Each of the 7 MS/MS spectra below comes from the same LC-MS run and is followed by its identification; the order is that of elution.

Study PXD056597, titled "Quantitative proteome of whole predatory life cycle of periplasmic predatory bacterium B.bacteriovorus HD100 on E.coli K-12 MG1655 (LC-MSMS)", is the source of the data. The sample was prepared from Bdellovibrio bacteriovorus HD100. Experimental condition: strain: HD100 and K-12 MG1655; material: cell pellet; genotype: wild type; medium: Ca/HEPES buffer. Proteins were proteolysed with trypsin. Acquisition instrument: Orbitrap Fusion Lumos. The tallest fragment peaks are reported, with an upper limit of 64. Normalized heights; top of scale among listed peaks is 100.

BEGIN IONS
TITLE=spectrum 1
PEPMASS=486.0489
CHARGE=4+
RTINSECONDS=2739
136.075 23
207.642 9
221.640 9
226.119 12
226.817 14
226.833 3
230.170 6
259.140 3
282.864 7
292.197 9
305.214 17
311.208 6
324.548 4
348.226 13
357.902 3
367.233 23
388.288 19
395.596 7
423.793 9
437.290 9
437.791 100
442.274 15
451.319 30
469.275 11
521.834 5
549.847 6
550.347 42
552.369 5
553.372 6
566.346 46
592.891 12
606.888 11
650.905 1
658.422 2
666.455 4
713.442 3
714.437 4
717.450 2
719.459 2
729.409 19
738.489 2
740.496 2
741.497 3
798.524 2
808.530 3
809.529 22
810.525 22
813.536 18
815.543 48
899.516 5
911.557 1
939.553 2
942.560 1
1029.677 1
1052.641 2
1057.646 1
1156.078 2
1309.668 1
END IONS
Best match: [TMTpro]-HK[TMTpro]PAGLYDK[TMTpro]
Chance of being right: 0.99
Could also be: none in contention
Identified fragments: 136.075 (immonium Y) | 221.640 (b1++) | 226.119 (internal-PAG) | 292.197 (b2+++) | 305.214 (intact tag) | 324.548 (b3+++) | 348.226 (b4+++) | 367.233 (b5+++) | 437.791 (b2++) | 442.274 (b1) | 451.319 (y1) | 521.834 (b4++) | 550.347 (b5++) | 566.346 (y2) | 606.888 (b6++) | 658.422 (internal-K[TMTpro]PAG) | 729.409 (y3) | 899.516 (y5)

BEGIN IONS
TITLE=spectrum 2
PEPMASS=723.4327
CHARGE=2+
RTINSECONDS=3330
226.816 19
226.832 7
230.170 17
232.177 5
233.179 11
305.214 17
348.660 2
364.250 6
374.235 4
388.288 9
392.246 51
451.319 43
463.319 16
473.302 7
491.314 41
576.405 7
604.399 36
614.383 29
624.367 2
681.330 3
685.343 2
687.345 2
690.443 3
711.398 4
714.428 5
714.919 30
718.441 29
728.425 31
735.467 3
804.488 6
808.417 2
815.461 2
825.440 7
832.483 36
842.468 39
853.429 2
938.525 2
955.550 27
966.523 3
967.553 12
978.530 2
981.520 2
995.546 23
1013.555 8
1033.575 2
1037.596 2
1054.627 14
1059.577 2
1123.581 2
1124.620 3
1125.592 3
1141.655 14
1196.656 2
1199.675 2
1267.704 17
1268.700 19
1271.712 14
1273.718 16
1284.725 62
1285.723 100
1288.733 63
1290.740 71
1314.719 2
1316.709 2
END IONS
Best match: [TMTpro]-SVLNNYK[TMTpro]
Chance of being right: 0.99
Could also be: none in contention
Identified fragments: 305.214 (intact tag) | 364.250 (a1) | 392.246 (b1) | 451.319 (y1) | 463.319 (a2) | 473.302 (b2-H2O) | 491.314 (b2) | 576.405 (a3) | 604.399 (b3) | 614.383 (y2) | 690.443 (a4) | 711.398 (y3-NH3) | 714.428 (parent-H2O++) | 714.919 (parent-NH3++) | 718.441 (b4) | 728.425 (y3) | 804.488 (a5) | 815.461 (b5-NH3) | 825.440 (y4-NH3) | 832.483 (b5) | 842.468 (y4) | 938.525 (y5-NH3) | 955.550 (y5) | 967.553 (a6) | 995.546 (b6) | 1037.596 (y6-NH3) | 1054.627 (y6)

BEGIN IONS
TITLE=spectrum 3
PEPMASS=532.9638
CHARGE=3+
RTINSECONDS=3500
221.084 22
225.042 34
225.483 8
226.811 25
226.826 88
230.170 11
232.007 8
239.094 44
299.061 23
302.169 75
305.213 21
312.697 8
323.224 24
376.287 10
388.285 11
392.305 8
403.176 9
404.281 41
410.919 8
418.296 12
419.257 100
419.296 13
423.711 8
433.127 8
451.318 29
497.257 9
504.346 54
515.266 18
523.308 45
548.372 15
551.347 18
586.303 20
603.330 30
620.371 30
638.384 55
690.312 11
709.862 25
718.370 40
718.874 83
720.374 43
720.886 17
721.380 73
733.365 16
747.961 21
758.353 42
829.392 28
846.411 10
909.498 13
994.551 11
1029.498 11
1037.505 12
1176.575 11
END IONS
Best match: [TMTpro]-VFSLAGDASNRR
Chance of being right: 0.99
Could also be: none in contention
Identified fragments: 302.169 (y5++) | 305.213 (intact tag) | 376.287 (a1) | 404.281 (b1) | 423.711 (y8++) | 515.266 (y4-NH3) | 551.347 (b2) | 586.303 (y5-NH3) | 603.330 (y5) | 620.371 (b3-H2O) | 638.384 (b3) | 758.353 (y7-NH3) | 829.392 (y8-NH3) | 846.411 (y8) | 994.551 (b7) | 1029.498 (y10-NH3) | 1176.575 (y11-NH3)

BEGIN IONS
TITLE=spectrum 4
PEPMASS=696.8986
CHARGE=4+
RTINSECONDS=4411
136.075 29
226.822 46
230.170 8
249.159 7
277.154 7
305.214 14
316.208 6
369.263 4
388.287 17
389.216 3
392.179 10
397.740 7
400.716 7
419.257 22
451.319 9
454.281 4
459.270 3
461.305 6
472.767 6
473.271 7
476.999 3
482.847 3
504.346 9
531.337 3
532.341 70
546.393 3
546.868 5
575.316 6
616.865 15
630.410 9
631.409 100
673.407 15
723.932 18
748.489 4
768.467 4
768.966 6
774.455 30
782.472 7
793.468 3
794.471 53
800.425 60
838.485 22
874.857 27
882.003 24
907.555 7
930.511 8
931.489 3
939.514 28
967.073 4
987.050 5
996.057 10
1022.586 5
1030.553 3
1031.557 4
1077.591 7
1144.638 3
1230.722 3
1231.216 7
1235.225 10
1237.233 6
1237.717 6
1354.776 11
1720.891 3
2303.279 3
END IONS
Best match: [TMTpro]-NLVYLDSGATTLK[TMTpro]PQSVVDR
Chance of being right: 0.99
Could also be: none in contention
Identified fragments: 136.075 (immonium Y) | 249.159 (internal-YL-CO) | 277.154 (internal-YL) | 305.214 (intact tag) | 389.216 (y3) | 392.179 (internal-YLD) | 400.716 (y7++) | 419.257 (b1) | 504.346 (a2) | 532.341 (b2) | 546.393 (internal-LK[TMTpro]) | 575.316 (y5) | 616.865 (y8++) | 631.409 (b3) | 673.407 (y9++) | 723.932 (y10++) | 748.489 (internal-TTLK[TMTpro]) | 774.455 (y11++) | 794.471 (b4) | 800.425 (y7) | 838.485 (y13++) | 882.003 (y14++) | 907.555 (b5) | 930.511 (y15-H2O++) | 939.514 (y15++) | 987.050 (y16-H2O++) | 996.057 (y16++) | 1022.586 (b6) | 1077.591 (y17++)

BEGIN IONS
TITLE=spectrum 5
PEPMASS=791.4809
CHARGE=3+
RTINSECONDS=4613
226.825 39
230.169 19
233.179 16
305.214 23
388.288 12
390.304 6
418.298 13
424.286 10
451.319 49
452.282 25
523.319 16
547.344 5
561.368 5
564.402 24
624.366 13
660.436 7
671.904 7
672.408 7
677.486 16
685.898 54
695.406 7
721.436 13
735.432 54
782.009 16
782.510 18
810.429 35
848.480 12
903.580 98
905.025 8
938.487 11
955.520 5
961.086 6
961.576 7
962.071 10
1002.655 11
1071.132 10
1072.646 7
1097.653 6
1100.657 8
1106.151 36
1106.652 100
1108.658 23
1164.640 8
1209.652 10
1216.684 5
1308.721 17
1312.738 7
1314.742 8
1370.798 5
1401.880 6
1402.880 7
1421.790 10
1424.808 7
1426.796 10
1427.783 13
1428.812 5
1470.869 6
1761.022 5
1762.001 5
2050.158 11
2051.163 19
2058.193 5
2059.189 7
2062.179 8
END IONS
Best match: [TMTpro]-FATADGAK[TMTpro]VPELLK[TMTpro]
Chance of being right: 0.99
Could also be: none in contention
Identified fragments: 305.214 (intact tag) | 424.286 (a1) | 451.319 (y1) | 452.282 (b1) | 523.319 (b2) | 561.368 (internal-GAK[TMTpro]) | 564.402 (y2) | 624.366 (b3) | 660.436 (internal-GAK[TMTpro]V) | 677.486 (y3) | 685.898 (b8++) | 695.406 (b4) | 735.432 (b9++) | 782.009 (y9++) | 782.510 (y9++ 13C) | 810.429 (b5) | 848.480 (b11++) | 903.580 (y5) | 905.025 (b12++) | 938.487 (b7) | 961.086 (y13++) | 1002.655 (y6) | 1370.798 (b8)

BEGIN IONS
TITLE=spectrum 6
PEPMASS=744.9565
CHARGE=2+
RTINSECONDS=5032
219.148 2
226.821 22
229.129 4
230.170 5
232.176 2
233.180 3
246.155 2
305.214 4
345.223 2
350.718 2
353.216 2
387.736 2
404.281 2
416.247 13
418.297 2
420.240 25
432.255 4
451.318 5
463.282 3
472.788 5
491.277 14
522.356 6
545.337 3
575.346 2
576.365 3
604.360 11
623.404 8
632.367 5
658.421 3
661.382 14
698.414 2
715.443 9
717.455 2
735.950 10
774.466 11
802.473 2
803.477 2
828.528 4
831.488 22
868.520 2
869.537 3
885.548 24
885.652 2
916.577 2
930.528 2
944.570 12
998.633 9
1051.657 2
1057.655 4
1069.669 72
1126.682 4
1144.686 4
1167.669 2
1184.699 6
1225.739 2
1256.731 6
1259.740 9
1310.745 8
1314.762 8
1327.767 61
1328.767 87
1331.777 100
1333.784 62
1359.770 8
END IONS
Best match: [TMTpro]-DAIGIGLLSVAR
Chance of being right: 0.99
Could also be: none in contention
Identified fragments: 229.129 (y2-NH3) | 246.155 (y2) | 305.214 (intact tag) | 345.223 (y3) | 420.240 (b1) | 432.255 (y4) | 463.282 (a2) | 491.277 (b2) | 545.337 (y5) | 576.365 (a3) | 604.360 (b3) | 658.421 (y6) | 661.382 (b4) | 698.414 (y7-NH3) | 715.443 (y7) | 735.950 (parent-H2O++) | 774.466 (b5) | 828.528 (y8) | 831.488 (b6) | 868.520 (y9-NH3) | 885.548 (y9) | 916.577 (a7) | 944.570 (b7) | 998.633 (y10) | 1051.657 (y11-H2O) | 1057.655 (b8) | 1069.669 (y11) | 1126.682 (b9-H2O) | 1144.686 (b9) | 1225.739 (b10-H2O)

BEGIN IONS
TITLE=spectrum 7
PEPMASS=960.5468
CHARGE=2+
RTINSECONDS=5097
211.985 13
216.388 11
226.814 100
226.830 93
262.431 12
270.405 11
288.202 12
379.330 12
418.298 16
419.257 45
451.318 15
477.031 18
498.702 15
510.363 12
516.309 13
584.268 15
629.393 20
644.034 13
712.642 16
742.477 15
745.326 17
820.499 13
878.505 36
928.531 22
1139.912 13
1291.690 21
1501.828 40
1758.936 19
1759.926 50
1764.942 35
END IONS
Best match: [TMTpro]-NPLLANDTIGTLAFR
Chance of being right: 0.90
Could also be: none in contention
Identified fragments: 419.257 (b1) | 516.309 (b2) | 629.393 (b3) | 742.477 (b4) | 878.505 (y8) | 1291.690 (y12) | 1501.828 (y14)